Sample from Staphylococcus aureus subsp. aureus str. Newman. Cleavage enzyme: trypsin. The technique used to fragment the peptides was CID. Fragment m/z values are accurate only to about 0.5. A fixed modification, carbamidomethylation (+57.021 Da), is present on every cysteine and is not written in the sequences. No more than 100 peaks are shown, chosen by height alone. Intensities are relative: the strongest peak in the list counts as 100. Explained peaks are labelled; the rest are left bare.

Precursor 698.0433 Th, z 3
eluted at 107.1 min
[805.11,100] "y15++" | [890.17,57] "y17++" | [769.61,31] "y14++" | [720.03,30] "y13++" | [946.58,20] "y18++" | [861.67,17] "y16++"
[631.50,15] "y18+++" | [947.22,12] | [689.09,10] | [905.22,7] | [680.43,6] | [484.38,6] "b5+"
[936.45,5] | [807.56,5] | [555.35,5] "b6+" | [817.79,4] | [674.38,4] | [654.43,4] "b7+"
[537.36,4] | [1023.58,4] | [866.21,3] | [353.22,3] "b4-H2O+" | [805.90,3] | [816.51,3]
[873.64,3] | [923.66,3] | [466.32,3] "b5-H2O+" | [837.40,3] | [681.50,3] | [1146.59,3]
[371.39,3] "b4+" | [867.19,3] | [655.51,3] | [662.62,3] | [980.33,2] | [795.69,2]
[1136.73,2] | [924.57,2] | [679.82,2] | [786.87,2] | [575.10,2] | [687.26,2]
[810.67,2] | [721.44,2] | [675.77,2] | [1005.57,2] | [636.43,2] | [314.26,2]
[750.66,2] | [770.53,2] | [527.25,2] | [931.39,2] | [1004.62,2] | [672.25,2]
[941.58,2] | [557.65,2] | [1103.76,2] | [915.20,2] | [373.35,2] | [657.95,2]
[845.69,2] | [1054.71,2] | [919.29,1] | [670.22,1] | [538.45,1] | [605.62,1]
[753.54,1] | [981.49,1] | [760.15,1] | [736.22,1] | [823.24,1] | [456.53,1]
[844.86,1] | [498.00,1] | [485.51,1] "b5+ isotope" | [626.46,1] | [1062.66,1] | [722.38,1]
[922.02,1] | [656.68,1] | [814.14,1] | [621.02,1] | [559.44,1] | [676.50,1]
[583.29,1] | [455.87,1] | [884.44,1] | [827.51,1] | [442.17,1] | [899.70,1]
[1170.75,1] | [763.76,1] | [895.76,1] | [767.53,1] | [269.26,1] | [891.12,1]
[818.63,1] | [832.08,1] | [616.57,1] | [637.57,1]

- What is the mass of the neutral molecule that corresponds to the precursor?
  2091.108 Da = 3 × (m/z − 1.00728).

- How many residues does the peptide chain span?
  The peptide is 20 residues long.

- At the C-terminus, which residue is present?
  Lysine, K.

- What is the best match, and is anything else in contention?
  SLLGIAVPTQIATHDSDFAK[+8.0142]
Estimated confidence: 0.99